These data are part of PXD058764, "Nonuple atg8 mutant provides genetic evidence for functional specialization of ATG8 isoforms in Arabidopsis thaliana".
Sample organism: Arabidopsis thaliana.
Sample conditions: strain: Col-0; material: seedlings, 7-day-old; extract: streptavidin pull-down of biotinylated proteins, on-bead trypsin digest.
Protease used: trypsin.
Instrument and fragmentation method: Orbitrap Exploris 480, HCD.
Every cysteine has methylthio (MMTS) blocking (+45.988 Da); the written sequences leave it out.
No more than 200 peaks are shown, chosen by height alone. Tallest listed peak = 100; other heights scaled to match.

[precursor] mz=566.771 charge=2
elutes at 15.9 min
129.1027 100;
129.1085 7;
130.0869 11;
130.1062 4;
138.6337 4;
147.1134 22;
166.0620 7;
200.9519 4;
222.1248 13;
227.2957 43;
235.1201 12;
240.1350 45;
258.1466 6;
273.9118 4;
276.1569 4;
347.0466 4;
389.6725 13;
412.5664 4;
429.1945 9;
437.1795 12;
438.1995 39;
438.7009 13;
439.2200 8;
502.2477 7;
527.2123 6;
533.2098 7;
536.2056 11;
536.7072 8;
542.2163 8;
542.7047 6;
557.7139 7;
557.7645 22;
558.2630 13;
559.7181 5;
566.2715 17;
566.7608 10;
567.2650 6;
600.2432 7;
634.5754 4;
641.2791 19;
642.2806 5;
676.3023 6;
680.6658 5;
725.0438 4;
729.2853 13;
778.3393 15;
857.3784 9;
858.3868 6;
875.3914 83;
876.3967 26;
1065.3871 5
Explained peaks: [(147.11, "y1 +K"), (276.16, "y2 +E"), (439.22, "y3 +Y"), (641.28, "y5 +SD"), (778.34, "y6 +H"), (389.67, "y6^2+"), (875.39, "y7 +P"), (438.20, "y7^2+"), (502.25, "y8^2+ +K"), (258.15, "b2 +EK"), (857.38, "b7"), (429.19, "b7^2+"), (129.10, "y1-18"), (130.09, "y1-17"), (240.14, "b2-18"), (676.30, "b6-18"), (557.76, "parent-18^2+"), (235.12, "internal-PH"), (437.18, "internal-PHSD"), (600.24, "internal-PHSDY"), (729.29, "internal-PHSDYE"), (130.11, "y1-18 isotope"), (438.70, "y7^2+ isotope"), (558.26, "parent-18^2+ isotope"), (642.28, "y5 isotope"), (858.39, "b7 isotope"), (876.40, "y7 isotope")]
Likeliest peptide: EKPHSDYEK, probability 0.90
Modified residues: none
Calculated monoisotopic mass: 1131.5197 Da
Share of listed intensity explained: 73%
Backbone bonds with an ion: 7 of 8
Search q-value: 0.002
Order not shown by the fragments: S5-D6